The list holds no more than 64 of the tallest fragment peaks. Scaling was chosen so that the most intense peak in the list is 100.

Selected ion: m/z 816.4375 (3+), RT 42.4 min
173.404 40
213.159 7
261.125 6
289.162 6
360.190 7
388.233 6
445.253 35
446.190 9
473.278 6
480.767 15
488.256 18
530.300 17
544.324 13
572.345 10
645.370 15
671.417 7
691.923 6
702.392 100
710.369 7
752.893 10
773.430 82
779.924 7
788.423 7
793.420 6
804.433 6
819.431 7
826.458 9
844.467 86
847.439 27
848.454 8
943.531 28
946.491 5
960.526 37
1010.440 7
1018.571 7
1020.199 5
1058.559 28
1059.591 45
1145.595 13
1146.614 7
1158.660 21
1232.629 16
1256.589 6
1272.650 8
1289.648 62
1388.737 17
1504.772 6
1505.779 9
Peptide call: MDKLPYVLVVGSSDVAAGTVGVNR
Posterior probability: 99%
Formula: C107H179N29O34S
Monoisotopic mass: 2446.2890 Da
Mass error: +0.7 ppm
Intensity explained: 82%
Bond coverage: 17 of 23
Protein: Threonine--tRNA ligase (thrZ, A0A0D8FXE8)
Residues the ladder does not order: M1-L4, P5-V7, N23-R24
Ions assigned:
m/z 213.159: internal-VL
m/z 261.125: internal-PY
m/z 289.162: y2
m/z 388.233: y3
m/z 445.253: y4
m/z 473.278: internal-LPYV
m/z 480.767: b8^2
m/z 488.256: b4
m/z 530.300: b9^2
m/z 544.324: y5
m/z 572.345: internal-PYVLV
m/z 645.370: y6
m/z 671.417: internal-PYVLVV
m/z 702.392: y7
m/z 752.893: b14^2
m/z 773.430: y8
m/z 793.420: b15-H2O^2
m/z 826.458: y9-H2O
m/z 844.467: y9
m/z 847.439: b7
m/z 943.531: y10
m/z 960.526: b8
m/z 1058.559: y11
m/z 1059.591: b9
m/z 1145.595: y12
m/z 1158.660: b10
m/z 1232.629: y13
m/z 1289.648: y14
m/z 1504.772: b14
m/z 1505.779: b14+i

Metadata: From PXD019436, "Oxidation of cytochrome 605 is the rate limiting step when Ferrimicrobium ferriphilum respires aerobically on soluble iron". Sample species: Ferrimicrobium acidiphilum DSM 19497. Conditions of this sample: strain: DSM 19497; material: cells. The proteins were cleaved with trypsin. The measurements used Orbitrap Fusion as the mass spectrometer and HCD for fragmentation.